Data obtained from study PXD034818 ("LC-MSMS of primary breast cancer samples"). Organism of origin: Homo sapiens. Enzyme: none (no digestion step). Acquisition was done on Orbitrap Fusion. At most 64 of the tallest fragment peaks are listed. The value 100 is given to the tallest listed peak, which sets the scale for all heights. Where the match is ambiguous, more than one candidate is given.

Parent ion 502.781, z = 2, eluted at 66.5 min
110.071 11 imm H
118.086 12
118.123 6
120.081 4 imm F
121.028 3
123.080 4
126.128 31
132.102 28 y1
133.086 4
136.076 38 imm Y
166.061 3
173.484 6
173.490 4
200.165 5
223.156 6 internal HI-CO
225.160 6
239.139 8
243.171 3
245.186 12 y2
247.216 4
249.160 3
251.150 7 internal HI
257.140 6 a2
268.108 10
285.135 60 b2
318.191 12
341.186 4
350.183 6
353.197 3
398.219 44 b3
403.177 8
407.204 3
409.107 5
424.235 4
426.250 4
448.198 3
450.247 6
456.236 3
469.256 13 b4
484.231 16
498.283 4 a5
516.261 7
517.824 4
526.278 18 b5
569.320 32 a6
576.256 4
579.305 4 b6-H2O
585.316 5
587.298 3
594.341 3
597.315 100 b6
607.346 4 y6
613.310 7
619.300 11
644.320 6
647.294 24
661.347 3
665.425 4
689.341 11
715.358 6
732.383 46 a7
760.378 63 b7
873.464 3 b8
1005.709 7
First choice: FHIAGAYLL (prob. 99%)
Modifications: none
Molecular formula: C50H73N11O11
Theoretical neutral mass: 1003.5491 Da
Intensity explained: 63%
Bonds covered: 7 of 8
From protein: Translocating chain-associated membrane protein 1 (TRAM1, Q15629)
Organism: Homo sapiens
Measured neutral mass: 1003.547 Da